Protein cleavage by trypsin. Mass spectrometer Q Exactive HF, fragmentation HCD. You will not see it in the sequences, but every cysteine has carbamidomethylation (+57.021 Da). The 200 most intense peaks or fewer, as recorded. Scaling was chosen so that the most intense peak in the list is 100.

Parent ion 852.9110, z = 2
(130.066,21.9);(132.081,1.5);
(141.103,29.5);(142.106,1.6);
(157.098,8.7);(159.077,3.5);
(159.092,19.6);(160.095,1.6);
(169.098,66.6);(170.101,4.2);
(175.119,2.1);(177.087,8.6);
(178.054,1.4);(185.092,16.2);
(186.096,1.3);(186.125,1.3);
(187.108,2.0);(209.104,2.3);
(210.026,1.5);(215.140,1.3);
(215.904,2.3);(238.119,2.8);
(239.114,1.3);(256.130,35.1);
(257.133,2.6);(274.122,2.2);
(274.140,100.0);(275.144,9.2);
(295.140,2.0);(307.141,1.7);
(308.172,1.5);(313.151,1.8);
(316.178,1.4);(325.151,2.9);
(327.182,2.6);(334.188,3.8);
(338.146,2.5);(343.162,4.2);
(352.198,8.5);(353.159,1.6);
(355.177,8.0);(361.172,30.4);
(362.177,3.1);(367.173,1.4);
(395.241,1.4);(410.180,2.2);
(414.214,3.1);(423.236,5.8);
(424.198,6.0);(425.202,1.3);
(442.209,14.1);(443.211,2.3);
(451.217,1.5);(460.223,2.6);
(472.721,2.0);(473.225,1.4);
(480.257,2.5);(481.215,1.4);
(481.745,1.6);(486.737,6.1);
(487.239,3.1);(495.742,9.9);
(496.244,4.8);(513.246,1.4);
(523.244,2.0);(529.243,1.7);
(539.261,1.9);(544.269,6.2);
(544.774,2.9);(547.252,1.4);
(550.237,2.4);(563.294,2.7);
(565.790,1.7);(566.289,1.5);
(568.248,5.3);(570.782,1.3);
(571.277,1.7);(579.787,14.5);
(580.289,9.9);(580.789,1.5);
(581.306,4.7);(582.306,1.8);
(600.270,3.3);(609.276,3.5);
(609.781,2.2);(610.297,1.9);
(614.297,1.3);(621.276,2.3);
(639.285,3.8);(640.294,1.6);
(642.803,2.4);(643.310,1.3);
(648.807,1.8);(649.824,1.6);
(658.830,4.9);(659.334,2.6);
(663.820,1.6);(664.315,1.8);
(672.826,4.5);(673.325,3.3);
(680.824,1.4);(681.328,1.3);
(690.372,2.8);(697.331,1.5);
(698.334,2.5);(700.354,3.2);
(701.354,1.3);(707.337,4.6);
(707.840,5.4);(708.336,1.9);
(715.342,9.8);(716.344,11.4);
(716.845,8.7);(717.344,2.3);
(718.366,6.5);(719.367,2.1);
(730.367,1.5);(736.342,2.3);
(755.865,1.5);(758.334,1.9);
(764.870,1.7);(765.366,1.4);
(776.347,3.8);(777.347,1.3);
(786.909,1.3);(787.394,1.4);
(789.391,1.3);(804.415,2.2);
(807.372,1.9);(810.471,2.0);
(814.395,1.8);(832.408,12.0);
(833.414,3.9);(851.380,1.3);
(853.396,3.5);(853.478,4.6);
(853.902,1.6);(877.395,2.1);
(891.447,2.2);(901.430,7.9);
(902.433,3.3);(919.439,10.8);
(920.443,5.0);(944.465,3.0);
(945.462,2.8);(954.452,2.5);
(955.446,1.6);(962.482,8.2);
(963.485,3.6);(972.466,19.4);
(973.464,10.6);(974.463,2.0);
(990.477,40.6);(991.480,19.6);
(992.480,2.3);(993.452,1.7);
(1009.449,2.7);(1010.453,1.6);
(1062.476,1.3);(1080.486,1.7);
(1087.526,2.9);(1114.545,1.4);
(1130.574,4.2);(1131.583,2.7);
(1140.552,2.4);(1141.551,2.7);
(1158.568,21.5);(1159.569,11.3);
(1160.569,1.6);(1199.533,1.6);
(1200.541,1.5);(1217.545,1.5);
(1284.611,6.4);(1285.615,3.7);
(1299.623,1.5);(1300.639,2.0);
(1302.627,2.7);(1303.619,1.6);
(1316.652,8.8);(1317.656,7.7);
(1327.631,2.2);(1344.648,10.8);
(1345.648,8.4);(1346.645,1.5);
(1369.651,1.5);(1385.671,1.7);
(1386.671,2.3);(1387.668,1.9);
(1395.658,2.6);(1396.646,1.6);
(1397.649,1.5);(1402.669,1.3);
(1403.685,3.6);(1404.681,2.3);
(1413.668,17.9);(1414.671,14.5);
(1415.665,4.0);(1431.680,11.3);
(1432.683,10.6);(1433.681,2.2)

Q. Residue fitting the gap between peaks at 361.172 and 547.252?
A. Gap: 186.080 | Match: tryptophan (W) | Residue mass: 186.079

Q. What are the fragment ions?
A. 177.087 y2, 274.140 y3, 361.172 y4, 547.252 y5, 715.342 y7, 215.140 b2, 352.198 b3, 423.236 b4, 480.257 b5, 581.306 b6, 718.366 b7, 832.408 b8, 919.439 b9, 460.223 b9(2+), 990.477 b10, 495.742 b10(2+), 1087.526 b11, 544.269 b11(2+), 1158.568 b12, 579.787 b12(2+), 1344.648 b13, 672.826 b13(2+), 1431.680 b14, 716.344 b14(2+), 764.870 b15(2+), 159.077 y2-18, 256.130 y3-18, 343.162 y4-18, 529.243 y5-18, 697.331 y7-18, 334.188 b3-18, 563.294 b6-18, 700.354 b7-18, 814.395 b8-18, 901.430 b9-18, 451.217 b9-18(2+), 972.466 b10-18, 486.737 b10-18(2+), 1140.552 b12-18, 1141.551 b12-17, 570.782 b12-18(2+), 571.277 b12-17(2+), 1327.631 b13-17, 663.820 b13-18(2+), 664.315 b13-17(2+), 1413.668 b14-18, 707.337 b14-18(2+), 755.865 b15-18(2+), 395.241 a4, 690.372 a7, 804.415 a8, 891.447 a9, 962.482 a10, 1130.574 a12, 1316.652 a13, 1403.685 a14, 141.103 AP-28 internal, 157.098 SP-28 internal, 169.098 AP internal, 185.092 SP internal, 209.104 HA internal, 239.114 TH internal, 353.159 THN internal, 355.177 PAW internal, 367.173 THAG internal, 410.180 GTHN internal, 442.209 PAWS internal, 539.261 PAWSP internal, 610.297 PAWSPA internal, 159.092 imm. W, 142.106 AP-28 internal 13C, 160.095 imm. W 13C, 170.101 AP internal 13C, 186.096 SP internal 13C, 257.133 y3-18 13C, 275.144 y3 13C, 362.177 y4 13C, 443.211 PAWS internal 13C, 487.239 b10-18(2+) 13C, 496.244 b10(2+) 13C, 544.774 b11(2+) 13C, 580.289 b12(2+) 13C, 580.789 b12(2+) 13C2, 582.306 b6 13C, 673.325 b13(2+) 13C, 701.354 b7-18 13C, 707.840 b14-18(2+) 13C, 708.336 b14-18(2+) 13C2, 716.845 b14(2+) 13C, 717.344 b14(2+) 13C2, 719.367 b7 13C, 765.366 b15(2+) 13C, 833.414 b8 13C, 902.433 b9-18 13C, 920.443 b9 13C, 963.485 a10 13C, 973.464 b10-18 13C, 974.463 b10-18 13C2, 991.480 b10 13C, 992.480 b10 13C2, 1131.583 a12 13C, 1159.569 b12 13C, 1160.569 b12 13C2, 1317.656 a13 13C, 1345.648 b13 13C, 1346.645 b13 13C2, 1404.681 a14 13C, 1414.671 b14-18 13C, 1415.665 b14-18 13C2, 1432.683 b14 13C, 1433.681 b14 13C2

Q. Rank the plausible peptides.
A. ITHAGTHNSAPAWSPAS
Est. probability: 0.99

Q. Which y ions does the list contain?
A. y2, y3, y4, y5 and y7.

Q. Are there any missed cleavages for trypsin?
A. Missed cleavages: none.